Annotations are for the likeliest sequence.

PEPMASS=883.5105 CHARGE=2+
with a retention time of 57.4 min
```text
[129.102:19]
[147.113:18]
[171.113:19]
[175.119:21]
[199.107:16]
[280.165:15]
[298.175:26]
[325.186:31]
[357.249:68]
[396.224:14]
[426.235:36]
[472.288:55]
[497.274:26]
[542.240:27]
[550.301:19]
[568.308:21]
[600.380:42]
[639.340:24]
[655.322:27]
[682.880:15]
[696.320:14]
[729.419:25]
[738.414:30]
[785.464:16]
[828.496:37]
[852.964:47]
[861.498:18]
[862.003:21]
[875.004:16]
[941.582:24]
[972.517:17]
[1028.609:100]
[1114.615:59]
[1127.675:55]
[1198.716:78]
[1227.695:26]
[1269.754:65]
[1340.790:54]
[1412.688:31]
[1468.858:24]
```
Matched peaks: 175.12 y1, 472.29 y4, 600.38 y5, 729.42 y6, 828.50 y7, 941.58 y8, 1028.61 y9, 1127.68 y10, 1198.72 y11, 1269.75 y12, 1340.79 y13, 1468.86 y14, 199.11 b2, 298.18 b3, 426.24 b4, 497.27 b5, 568.31 b6, 639.34 b7, 738.41 b8, 280.17 b3-H2O, 550.30 b6-H2O, 171.11 a2, 875.00 parent-NH3++, 325.19 int. PVQ, 396.22 int. PVQA
Proposed sequence: TPVQAAAVSIVEKPVTR
Posterior probability: 99%
Alternatives: none in contention
Modifications: none | Chemical formula: C78H136N22O24 | Mass error: -1.9 ppm | Backbone bonds with an ion: 13 of 16 | Residues the ladder does not order: T1-P2, P14-T16

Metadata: In terms of species, the sample is from Homo sapiens. The sample: method: label-free. Proteins were subjected to digestion with trypsin. Fragmented using HCD.